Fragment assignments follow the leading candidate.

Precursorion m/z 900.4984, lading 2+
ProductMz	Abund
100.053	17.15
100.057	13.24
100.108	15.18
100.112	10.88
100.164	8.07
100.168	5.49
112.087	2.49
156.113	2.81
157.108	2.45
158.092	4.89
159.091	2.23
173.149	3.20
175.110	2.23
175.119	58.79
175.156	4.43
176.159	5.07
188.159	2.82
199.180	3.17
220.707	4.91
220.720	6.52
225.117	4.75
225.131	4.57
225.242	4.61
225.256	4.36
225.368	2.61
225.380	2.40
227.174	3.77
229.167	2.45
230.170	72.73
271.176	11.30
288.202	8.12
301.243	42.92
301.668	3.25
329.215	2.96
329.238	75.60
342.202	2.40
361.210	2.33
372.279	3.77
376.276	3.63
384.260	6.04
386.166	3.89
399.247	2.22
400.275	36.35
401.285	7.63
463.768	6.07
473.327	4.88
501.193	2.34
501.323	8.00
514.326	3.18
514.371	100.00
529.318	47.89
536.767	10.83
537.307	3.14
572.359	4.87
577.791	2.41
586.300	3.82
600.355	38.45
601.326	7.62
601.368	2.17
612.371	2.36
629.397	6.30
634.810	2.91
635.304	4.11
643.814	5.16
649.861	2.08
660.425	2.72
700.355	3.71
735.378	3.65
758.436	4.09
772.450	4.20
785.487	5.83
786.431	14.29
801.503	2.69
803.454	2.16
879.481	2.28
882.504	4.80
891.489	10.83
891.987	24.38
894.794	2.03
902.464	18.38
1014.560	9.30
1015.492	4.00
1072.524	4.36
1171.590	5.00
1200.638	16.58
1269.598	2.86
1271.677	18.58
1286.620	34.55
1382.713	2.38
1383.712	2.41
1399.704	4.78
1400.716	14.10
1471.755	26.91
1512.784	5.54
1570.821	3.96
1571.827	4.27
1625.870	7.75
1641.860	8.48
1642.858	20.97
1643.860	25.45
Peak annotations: 175.119 is y1, 288.202 is y2, 401.285 is y3, 514.371 is y4, 629.397 is y5, 785.487 is y7, 1014.560 is y9, 1200.638 is y10, 1271.677 is y11, 1400.716 is y12, 1471.755 is y13, 329.238 is b1, 400.275 is b2, 529.318 is b3, 600.355 is b4, 786.431 is b5, 1072.524 is b8, 1171.590 is b9, 1286.620 is b10, 1399.704 is b11, 1512.784 is b12, 1625.870 is b13, 157.108 is y1-H2O, 158.092 is y1-NH3, 271.176 is y2-NH3, 384.260 is y3-NH3, 612.371 is y5-NH3, 882.504 is y8-NH3, 1382.713 is y12-H2O, 1269.598 is b10-NH3, 301.243 is a1, 372.279 is a2, 501.323 is a3, 572.359 is a4, 758.436 is a5, 891.489 is parent-H2O(2+), 891.987 is parent-NH3(2+), 199.180 is internal LL-CO, 227.174 is internal LL, 342.202 is internal DLL, 386.166 is internal DNGV, 112.087 is imm. R-NH3, 159.091 is imm. W, 230.170 is intact tag, 1383.712 is y12-H2O+i
Likeliest peptide: [TMT6plex]-VAEAWDNGVDLLLR, probability 99%
PTMs: a TMT 6/10/11-plex tag on the N-terminus
Molecular formula: C78[13C]4H131N20[15N]O24
Monoisotopic mass: 1798.9780 Da
Explained intensity: 71%
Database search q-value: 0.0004
Measured neutral mass: 1798.982 Da
Peptide ends: one end was not made by the enzyme

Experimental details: Sample origin: Oceanidesulfovibrio marinus. Conditions of this sample: run type: fraction series; strain: CS1; material: cells. Proteins were cut into peptides with trypsin. Setup: Q Exactive Plus, HCD.